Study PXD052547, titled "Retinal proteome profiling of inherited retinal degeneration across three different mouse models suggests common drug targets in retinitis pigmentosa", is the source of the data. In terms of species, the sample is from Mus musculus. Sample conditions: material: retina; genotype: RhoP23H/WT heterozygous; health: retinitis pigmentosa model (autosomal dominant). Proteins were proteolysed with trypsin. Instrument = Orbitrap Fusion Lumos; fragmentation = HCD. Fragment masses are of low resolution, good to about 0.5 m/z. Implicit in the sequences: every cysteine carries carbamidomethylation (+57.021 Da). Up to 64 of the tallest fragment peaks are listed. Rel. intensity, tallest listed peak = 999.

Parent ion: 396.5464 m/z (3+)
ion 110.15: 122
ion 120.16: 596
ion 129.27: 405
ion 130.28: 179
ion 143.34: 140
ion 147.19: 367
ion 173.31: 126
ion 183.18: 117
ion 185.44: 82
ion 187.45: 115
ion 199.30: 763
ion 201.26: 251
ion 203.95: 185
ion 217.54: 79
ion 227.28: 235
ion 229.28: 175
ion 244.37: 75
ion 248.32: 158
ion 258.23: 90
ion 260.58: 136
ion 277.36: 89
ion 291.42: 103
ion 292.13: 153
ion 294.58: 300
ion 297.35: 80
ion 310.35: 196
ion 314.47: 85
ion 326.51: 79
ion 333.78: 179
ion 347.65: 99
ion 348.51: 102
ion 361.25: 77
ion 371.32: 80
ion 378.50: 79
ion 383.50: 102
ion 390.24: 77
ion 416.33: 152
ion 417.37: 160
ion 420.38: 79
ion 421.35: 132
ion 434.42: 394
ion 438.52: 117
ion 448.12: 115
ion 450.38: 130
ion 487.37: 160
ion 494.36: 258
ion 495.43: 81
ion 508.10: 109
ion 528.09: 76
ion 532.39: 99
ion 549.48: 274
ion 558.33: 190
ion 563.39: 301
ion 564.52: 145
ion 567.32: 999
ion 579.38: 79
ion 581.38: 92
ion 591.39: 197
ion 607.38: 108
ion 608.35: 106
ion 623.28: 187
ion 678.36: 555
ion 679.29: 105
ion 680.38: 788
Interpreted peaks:
mz,ion
120.16,F immonium
129.27,y1-H2O
147.19,y1
291.42,b5^2+
294.58,y2
416.33,b4-H2O
417.37,b4-NH3
421.35,y7^2+
434.42,b4
448.12,b8^2+
581.38,b5
Likeliest peptide: KMSSM[Oxidation]SLLFK
Probability correct: 30%
Next best: KM[Oxidation]SSMSLLFK (15%); KRMM[Oxidation]YLTTK (5%)